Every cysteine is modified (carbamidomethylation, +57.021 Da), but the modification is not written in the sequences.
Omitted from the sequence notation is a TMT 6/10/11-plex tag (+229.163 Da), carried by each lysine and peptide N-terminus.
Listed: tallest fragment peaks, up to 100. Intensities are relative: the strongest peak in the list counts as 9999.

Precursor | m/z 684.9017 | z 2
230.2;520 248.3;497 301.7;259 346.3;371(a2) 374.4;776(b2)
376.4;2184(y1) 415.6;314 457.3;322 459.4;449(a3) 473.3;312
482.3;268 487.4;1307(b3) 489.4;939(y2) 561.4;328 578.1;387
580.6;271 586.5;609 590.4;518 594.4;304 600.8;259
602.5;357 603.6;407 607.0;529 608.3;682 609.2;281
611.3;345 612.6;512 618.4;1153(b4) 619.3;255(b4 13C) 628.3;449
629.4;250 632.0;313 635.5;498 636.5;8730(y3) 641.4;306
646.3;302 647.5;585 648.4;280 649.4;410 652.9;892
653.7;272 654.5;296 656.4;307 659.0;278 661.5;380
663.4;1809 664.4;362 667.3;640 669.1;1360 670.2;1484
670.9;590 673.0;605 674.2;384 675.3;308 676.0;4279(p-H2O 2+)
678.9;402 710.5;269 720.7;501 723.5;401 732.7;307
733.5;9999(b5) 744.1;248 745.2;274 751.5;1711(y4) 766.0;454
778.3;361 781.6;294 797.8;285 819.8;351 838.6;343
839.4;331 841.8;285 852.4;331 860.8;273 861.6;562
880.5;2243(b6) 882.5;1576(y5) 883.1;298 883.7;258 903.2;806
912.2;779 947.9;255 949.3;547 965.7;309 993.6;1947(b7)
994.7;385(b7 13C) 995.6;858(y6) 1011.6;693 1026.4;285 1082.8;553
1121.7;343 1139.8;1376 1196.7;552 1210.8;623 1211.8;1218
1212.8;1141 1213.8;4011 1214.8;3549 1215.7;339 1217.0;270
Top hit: GSLMDFIK
Posterior probability: 99%
PTMs: only the fixed ones
Explained intensity: 46%
Bonds covered: 6 of 7
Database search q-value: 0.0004
Protein match: Solute carrier organic anion transporter family member 2A1 (Slco2a1, Q9EPT5)
Position in protein: 305-312
Precursor neutral mass: 1367.789 Da
Order not shown by the fragments: G1-S2

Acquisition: Sample origin: Mus musculus. Sample details: strain: NIH3T3; material: cell lysate; extract: biotinylated 20(S)-hydroxycholesterol probe pulldown; method: TMT10plex labelling, real-time search. enzyme=trypsin. Dissociation method: CID. Fragment masses are of low resolution, good to about 0.5 m/z.